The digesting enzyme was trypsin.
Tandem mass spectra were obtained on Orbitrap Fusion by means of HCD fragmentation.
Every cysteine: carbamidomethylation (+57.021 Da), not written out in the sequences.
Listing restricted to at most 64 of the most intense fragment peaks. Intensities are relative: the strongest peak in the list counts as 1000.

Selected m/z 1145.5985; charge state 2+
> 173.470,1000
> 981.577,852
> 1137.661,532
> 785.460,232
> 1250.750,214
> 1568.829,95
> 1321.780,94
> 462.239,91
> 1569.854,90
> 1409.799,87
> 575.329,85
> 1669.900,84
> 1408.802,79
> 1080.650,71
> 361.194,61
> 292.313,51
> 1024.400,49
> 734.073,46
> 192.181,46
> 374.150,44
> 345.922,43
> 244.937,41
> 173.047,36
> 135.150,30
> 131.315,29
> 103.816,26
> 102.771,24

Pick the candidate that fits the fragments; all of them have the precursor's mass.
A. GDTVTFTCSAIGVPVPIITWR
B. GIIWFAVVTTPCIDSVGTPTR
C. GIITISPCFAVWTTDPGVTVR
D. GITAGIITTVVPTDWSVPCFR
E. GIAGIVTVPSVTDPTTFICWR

A, i.e. GDTVTFTCSAIGVPVPIITWR. b and y ions with a match: 10 for A, 0 for B, 0 for C, 0 for D and 1 for E.

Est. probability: 99%
Peaks accounted for: 361.194 (y2); 462.239 (y3); 575.329 (y4); 785.460 (y6); 981.577 (y8); 1080.650 (y9); 1137.661 (y10); 1250.750 (y11); 1321.780 (y12); 1408.802 (y13); 1409.799 (y13 isotope); 1568.829 (y14); 1669.900 (y15)